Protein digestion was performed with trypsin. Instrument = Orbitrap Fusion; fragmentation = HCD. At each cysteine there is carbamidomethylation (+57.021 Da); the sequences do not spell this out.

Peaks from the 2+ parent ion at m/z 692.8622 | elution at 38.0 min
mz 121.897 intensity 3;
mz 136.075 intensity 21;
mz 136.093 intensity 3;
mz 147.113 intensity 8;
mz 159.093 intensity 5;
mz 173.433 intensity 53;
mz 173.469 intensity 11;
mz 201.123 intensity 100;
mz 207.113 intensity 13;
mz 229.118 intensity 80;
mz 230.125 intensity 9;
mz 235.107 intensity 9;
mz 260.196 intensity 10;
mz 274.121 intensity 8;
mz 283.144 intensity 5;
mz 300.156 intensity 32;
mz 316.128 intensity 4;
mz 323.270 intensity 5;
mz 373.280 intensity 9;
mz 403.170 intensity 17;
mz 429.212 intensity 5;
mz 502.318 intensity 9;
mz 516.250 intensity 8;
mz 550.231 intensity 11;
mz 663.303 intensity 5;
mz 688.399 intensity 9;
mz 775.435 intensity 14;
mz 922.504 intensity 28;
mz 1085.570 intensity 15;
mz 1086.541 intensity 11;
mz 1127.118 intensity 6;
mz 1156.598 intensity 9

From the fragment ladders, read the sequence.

Neutral precursor mass: 1383.710 Da, from m/z 692.8622 at charge 2+.

Reading the y ions from the C-terminus, with water plus a proton (19.018) as the start:
y1 147.113: +128.095 = K
y2 260.196: +113.083 = L/I
y3 373.280: +113.084 = L/I
y4 502.318: +129.038 = E
y5 688.399: +186.081 = W
y6 775.435: +87.036 = S
y7 922.504: +147.069 = F
y8 1085.570: +163.066 = Y
y9 1156.598: +71.028 = A
MH+ exceeds the last y ion by 228.12, corresponding to a gap consistent with D + L/I, or E + V

b ions in order from the N-terminus, measured from a proton (1.007):
b2 229.118: +228.111 = a gap consistent with D + L/I, or E + V, or M + P
b3 300.156: +71.038 = A

Combined: {228.111}AYFSWELLK. These steps give only the mass of each gap. I and L are not distinguished.

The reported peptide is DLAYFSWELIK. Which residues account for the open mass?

228.111: DL, 228.111 by calculation
Its calculated mass is 1383.707 Da, and the precursor gives 1383.710.

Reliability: 99%
Interpreted peaks:
201.123	a2
229.118	b2
300.156	b3
922.504	y7
136.075	immonium Y
1085.570	y8
775.435	y6
207.113	int AY-28
550.231	int FSWE
260.196	y2
1156.598	y9
373.280	y3
230.125	b2 isotope
688.399	y5
502.318	y4
235.107	int AY
147.113	y1
274.121	int SW
429.212	int WEL
159.093	immonium W
316.128	int WE